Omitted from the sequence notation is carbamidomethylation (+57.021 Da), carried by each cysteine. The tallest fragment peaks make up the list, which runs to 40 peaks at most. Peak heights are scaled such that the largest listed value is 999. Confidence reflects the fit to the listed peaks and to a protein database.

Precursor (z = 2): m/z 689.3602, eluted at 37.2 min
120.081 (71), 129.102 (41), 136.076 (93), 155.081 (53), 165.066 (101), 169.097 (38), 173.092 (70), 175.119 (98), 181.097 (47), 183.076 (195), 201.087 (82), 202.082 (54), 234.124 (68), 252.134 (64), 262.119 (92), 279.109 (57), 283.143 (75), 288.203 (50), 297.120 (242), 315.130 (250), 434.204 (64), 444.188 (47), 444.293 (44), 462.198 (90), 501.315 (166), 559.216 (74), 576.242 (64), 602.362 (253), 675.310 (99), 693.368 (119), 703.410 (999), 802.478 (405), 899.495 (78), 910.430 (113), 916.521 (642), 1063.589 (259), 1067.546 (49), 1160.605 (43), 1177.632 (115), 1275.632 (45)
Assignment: (+42.01)-ASNFNVTTGGVIR 80%
Observed mass: 1376.706 Da
What each peak is: immonium F (120.081), a2 (173.092), y1 (175.119), b2-H2O (183.076), b2 (201.087), int. SN (202.082), int. NF-CO (234.124), int. NF (262.119), y2 (288.203), b3-H2O (297.120), b3 (315.130), a4 (434.204), b4-H2O (444.188), y4 (444.293), b4 (462.198), y5 (501.315), b5-NH3 (559.216), b5 (576.242), y6 (602.362), b6 (675.310), y7 (703.410), y8 (802.478), y9-NH3 (899.495), y9 (916.521), y10 (1063.589), y11-NH3 (1160.605), y11 (1177.632)

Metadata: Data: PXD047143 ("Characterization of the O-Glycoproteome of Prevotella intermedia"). The biological material was derived from Prevotella intermedia ATCC 25611 = DSM 20706. Recorded for this sample: strain: ATCC 25611. Digestion protease: trypsin. For these measurements the instrument was Orbitrap Fusion Lumos.